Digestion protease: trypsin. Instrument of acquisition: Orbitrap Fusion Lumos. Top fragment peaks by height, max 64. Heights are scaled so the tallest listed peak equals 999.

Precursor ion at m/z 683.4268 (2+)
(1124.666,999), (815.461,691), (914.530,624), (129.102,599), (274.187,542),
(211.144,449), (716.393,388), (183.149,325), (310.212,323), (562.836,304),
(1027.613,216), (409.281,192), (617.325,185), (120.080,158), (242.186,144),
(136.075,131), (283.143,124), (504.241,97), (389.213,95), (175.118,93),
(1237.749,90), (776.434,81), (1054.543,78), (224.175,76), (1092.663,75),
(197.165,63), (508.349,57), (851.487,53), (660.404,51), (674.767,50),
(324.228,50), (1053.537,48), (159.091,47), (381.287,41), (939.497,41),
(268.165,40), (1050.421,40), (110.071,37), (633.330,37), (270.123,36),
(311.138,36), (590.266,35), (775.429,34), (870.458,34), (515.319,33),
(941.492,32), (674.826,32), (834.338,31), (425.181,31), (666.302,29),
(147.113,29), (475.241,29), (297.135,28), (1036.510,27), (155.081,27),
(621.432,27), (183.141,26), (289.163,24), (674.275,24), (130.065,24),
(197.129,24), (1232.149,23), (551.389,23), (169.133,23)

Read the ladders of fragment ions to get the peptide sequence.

The precursor appears at m/z 683.4268 with charge 2+; its neutral mass is 1364.839 Da.

y-ion ladder, read starting at the C-terminus, from H2O plus a proton (19.018):
y1 175.118: +156.100 = R
y2 274.187: +99.069 = V
y3 389.213: +115.026 = D
y4 504.241: +115.028 = D
y5 617.325: +113.084 = L/I
y6 716.393: +99.068 = V
y7 815.461: +99.068 = V
y8 914.530: +99.069 = V
y9 1027.613: +113.083 = L/I
y10 1124.666: +97.053 = P
y11 1237.749: +113.083 = L/I
From the end of the y ladder to the whole peptide (MH+): 128.10 = K

b-ion series, N-terminus onward, starting at 1.007 (a proton):
b2 242.186: +241.179 = a gap that fits K + L/I (order open)
b? 551.389: +309.203 = an open gap
b? 1092.663: +541.274 = an open gap
Remaining mass between the last b ion and MH+ - H2O: 255.17 = a gap that fits R + V (order open)

Matched peptide: KLPLVVVLDDVR. Calculated mass: 1364.839 Da. The masses do not tell L from I, so that choice is not read from the ladders.

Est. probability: 99%
Fragment annotation: 175.118 -> y1; 274.187 -> y2; 389.213 -> y3; 504.241 -> y4; 617.325 -> y5; 716.393 -> y6; 815.461 -> y7; 914.530 -> y8; 1027.613 -> y9; 1124.666 -> y10; 562.836 -> y10^2+; 1237.749 -> y11; 242.186 -> b2; 551.389 -> b5; 1092.663 -> b10; 224.175 -> b2-18; 183.149 -> internal LP-28; 211.144 -> internal LP; 310.212 -> internal PLV; 324.228 -> internal LPL; 409.281 -> internal PLVV; 508.349 -> internal PLVVV; 621.432 -> internal PLVVVL